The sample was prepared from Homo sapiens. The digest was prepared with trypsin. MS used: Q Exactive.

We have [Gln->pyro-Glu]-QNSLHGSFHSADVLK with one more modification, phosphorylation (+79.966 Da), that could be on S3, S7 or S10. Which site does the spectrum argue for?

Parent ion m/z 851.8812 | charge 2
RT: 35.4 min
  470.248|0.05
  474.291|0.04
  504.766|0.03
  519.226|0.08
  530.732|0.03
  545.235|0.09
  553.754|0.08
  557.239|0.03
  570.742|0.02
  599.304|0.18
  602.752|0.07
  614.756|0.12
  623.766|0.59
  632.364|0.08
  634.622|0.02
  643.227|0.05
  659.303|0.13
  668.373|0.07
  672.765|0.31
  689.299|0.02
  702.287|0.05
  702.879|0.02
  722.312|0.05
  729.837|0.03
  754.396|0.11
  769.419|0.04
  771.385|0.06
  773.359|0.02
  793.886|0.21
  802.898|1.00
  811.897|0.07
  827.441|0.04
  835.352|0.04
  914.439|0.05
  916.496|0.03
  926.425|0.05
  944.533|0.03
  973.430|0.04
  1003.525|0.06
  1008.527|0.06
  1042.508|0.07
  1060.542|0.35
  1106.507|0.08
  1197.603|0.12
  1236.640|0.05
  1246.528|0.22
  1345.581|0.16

The site is S3: [Gln->pyro-Glu]-QNS[Phospho]LHGSFHSADVLK. y11^2 at 599.304, y10 at 1060.542 and y11 at 1197.603 can be matched with the modification on S3, but not with it on S7. On the basis of y11^2 at 599.304, y10 at 1060.542 and y11 at 1197.603, the site that fits is S3, not S10.

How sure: high, 99%
Annotated peaks:
ion	m/z
y4	474.291
b10-98^2	530.732
y11^2	599.304
b12-98^2	623.766
y6	632.364
b5	643.227
b12^2	672.765
b7-98	689.299
b14-98^2	729.837
y7	769.419
p-98^2	802.898
y8	916.496
b9-98	973.430
y9	1003.525
y10	1060.542
y11	1197.603
b12-98	1246.528
b13-98	1345.581